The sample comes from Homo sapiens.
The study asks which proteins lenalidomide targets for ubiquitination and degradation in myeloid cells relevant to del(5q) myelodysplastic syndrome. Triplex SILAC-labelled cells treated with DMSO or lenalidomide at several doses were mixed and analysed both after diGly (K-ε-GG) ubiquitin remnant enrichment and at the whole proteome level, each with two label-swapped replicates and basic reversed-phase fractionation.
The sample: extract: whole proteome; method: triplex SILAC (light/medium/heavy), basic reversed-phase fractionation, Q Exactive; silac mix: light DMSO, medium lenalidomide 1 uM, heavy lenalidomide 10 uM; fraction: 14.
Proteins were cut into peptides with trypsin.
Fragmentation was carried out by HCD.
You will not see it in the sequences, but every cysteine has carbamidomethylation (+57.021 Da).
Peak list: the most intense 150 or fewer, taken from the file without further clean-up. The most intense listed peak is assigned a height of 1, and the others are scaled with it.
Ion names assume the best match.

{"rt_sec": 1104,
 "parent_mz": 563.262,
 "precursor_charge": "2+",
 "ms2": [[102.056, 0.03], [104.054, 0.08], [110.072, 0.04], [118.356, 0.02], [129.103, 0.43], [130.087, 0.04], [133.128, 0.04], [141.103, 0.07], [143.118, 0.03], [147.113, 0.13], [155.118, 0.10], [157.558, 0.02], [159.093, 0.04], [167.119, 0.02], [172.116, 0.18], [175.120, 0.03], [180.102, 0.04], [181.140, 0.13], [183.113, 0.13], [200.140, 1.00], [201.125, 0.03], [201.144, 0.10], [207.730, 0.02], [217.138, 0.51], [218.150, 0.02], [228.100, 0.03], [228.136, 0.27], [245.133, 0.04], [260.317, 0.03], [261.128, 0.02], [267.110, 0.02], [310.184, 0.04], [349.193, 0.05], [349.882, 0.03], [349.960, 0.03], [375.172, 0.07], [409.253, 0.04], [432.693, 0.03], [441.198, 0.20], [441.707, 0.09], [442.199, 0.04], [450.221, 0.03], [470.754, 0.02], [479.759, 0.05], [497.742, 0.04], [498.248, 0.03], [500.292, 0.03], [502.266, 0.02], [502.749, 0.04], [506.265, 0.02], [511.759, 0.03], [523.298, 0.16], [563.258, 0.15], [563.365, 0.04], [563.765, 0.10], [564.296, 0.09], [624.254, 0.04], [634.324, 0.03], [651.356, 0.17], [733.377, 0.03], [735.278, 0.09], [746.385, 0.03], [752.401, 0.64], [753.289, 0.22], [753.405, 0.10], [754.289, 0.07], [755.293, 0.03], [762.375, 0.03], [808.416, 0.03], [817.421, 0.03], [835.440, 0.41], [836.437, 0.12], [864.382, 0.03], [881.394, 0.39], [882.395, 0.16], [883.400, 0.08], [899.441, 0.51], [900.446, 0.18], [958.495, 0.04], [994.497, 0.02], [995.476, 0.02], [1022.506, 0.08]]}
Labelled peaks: 147.113 (y(1)); 218.150 (y(2)); 349.193 (y(3)); 624.254 (y(5)); 753.289 (y(6)); 881.394 (y(7)); 441.198 (y(7)++); 497.742 (y(8)++); 245.133 (b(2)); 502.266 (b(4)); 129.103 (y(1)-H2O); 130.087 (y(1)-NH3); 200.140 (y(2)-H2O); 201.125 (y(2)-NH3); 735.278 (y(6)-H2O); 432.693 (y(7)-NH3++); 217.138 (a(2)); 563.258 (parent++); 102.056 (imm. E); 104.054 (imm. M); 201.144 (y(2)-H2O M+1); 498.248 (y(8)++ M+1); 754.289 (y(6) M+1); 755.293 (y(6) M+2); 882.395 (y(7) M+1); 883.400 (y(7) M+2)
Candidate peptides:
  MIKECDMAK, firm
PTMs: only the fixed ones | Share of listed intensity explained: 46% | Source protein: Oxysterol-binding protein-related protein 1 (OSBPL1A, Q9BXW6) | Protein positions: 383-391 | Species: Homo sapiens | Neutral mass: 1124.509 Da